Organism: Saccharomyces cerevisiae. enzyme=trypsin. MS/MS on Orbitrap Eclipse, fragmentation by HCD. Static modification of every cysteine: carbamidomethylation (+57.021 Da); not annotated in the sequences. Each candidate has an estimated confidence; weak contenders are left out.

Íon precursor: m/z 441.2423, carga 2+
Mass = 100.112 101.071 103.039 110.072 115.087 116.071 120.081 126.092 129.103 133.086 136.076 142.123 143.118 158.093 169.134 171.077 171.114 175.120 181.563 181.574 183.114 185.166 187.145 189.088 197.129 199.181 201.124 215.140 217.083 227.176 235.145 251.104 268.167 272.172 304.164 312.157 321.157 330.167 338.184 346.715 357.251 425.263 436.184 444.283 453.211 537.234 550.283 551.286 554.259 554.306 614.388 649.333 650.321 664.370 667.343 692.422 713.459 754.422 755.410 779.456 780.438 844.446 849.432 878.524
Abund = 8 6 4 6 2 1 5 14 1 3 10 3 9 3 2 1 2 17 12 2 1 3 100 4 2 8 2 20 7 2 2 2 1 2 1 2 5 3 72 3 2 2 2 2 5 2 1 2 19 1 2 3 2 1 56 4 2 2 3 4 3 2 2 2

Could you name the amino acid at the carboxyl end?
The residue is arginine (R).

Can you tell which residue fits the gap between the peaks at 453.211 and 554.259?
The peaks are 101.048 apart, matching threonine (T) with residue mass 101.048.

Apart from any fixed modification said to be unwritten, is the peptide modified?
No, none.

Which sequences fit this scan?
TLLTDYR
Posterior probability: 0.99
Close rivals: none close

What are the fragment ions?
175.120 is y1+; 338.184 is y2+; 453.211 is y3+; 554.259 is y4+; 667.343 is y5+; 215.140 is b2+; 158.093 is y1-NH3+; 321.157 is y2-NH3+; 436.184 is y3-NH3+; 537.234 is y4-NH3+; 649.333 is y5-H2O+; 650.321 is y5-NH3+; 197.129 is b2-H2O+; 187.145 is a2+; 189.088 is int TD-CO; 199.181 is int LL-CO; 217.083 is int TD; 227.176 is int LL; 312.157 is int LTD-H2O; 330.167 is int LTD; 136.076 is immonium Y

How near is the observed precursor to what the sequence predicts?
Since the calculated m/z is 441.2400, the error works out to +5.2 ppm.

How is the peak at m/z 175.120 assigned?
That peak, m/z 175.120, is y1+: the last residue (R), charge 1+.